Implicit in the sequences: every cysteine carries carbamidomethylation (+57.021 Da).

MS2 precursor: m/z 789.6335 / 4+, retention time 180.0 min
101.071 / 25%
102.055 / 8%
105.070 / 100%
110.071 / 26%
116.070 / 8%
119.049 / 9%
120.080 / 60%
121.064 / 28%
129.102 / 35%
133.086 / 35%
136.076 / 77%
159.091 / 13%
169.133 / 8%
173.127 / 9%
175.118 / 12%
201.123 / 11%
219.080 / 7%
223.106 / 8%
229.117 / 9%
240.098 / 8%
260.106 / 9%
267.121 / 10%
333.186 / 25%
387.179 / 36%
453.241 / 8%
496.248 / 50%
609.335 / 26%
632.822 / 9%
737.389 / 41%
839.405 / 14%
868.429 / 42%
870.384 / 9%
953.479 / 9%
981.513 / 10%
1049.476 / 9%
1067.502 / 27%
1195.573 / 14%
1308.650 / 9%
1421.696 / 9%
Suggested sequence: FTYRGVDLDQLLDMSYEQLMQLYSAR
Confidence: 0.90
Molecular formula: C140H215N35O44S2
Theoretical neutral mass: 3154.5104 Da
Precursor mass error: -1.7 ppm
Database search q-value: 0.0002
Species: Mus musculus
Stretches of unproven order: F1-D7, L8-D9, L12-Q18, S24-A25
Labelled peaks: y1 (175.118) | y3 (333.186) | y4 (496.248) | y5 (609.335) | y6 (737.389) | y7 (868.429) | y8 (981.513) | b7 (839.405) | b9 (1067.502) | b10 (1195.573) | b11 (1308.650) | int. DL-CO (201.123) | int. MS (219.080) | int. DL (229.117) | int. MQ (260.106) | Q immonium (101.071) | E immonium (102.055) | F immonium (120.080) | Y immonium (136.076)

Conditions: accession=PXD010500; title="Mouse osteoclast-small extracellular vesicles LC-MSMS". Sample source (organism): Mus musculus. Proteomic profiling of small extracellular vesicles secreted by maturing osteoclasts differentiated from the mouse RAW264.7 cell line with RANKL and M-CSF. A single run of the vesicle fraction was analyzed to catalogue vesicle proteins. Experimental condition: strain: RAW264.7; material: small extracellular vesicles from maturing osteoclasts; treatment: RANKL 100 ng/mL and M-CSF 10 ng/mL; medium: alpha-MEM with 10% FBS; extract: 100,000 g pellet, tryptic digest. Protease: trypsin. The measurements were made on Q Exactive.